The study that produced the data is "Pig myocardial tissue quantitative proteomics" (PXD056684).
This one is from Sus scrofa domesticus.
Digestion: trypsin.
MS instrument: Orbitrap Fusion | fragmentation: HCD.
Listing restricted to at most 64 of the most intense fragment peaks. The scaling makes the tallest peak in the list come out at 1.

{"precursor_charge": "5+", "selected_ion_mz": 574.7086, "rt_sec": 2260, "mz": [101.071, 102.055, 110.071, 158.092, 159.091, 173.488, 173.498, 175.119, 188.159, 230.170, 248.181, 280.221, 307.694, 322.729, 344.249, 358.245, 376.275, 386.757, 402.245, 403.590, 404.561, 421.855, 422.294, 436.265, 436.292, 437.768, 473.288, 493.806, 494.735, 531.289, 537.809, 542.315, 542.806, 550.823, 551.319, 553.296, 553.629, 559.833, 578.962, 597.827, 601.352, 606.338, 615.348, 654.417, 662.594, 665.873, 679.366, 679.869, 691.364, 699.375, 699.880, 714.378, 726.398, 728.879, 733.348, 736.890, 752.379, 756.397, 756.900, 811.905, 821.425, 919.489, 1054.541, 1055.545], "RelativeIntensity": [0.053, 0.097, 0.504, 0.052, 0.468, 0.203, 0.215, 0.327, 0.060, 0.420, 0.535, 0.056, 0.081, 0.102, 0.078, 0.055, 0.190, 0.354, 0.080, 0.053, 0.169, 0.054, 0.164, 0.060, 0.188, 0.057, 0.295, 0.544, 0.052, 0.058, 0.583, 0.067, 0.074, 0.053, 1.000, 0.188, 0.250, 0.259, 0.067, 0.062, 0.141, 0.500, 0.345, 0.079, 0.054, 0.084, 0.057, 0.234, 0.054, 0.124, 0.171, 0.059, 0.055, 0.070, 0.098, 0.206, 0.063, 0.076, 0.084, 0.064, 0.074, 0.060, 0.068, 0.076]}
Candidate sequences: {"[TMT6plex]-K[TMT6plex]GAGVDDQENWHEGK[TMT6plex]ENIR": 0.99}
Mods: a TMT 6/10/11-plex tag on the N-terminus, a TMT 6/10/11-plex tag on K1 and a TMT 6/10/11-plex tag on K15
Molecular formula: C115[13C]12H200N33[15N]3O39
Calculated monoisotopic mass: 2868.5087 Da
Cleavages seen: 15 of 18
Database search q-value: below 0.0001
Peaks accounted for: 101.07 -> imm(Q), 102.06 -> imm(E), 110.07 -> imm(H), 158.09 -> y(1)-NH3, 159.09 -> imm(W), 175.12 -> y(1), 230.17 -> tag ion, 322.73 -> b(2)^2, 358.25 -> b(3)^2, 386.76 -> b(4)^2, 402.25 -> y(3), 404.56 -> y(8)^3, 436.27 -> y(5)-NH3^2, 436.29 -> b(5)^2, 473.29 -> y(6)^2, 493.81 -> b(6)^2, 531.29 -> y(4), 537.81 -> y(7)^2, 542.32 -> b(7)-H2O^2, 542.81 -> b(7)-NH3^2, 551.32 -> b(7)^2, 597.83 -> y(8)-NH3^2, 601.35 -> internal-K[TMT6plex]EN, 606.34 -> y(8)^2, 615.35 -> b(8)^2, 679.87 -> b(9)^2, 699.38 -> y(9)^2, 699.88 -> y(9)^2 iso1, 736.89 -> b(10)^2, 756.40 -> y(10)^2, 756.90 -> y(10)^2 iso1, 821.43 -> b(11)-NH3^2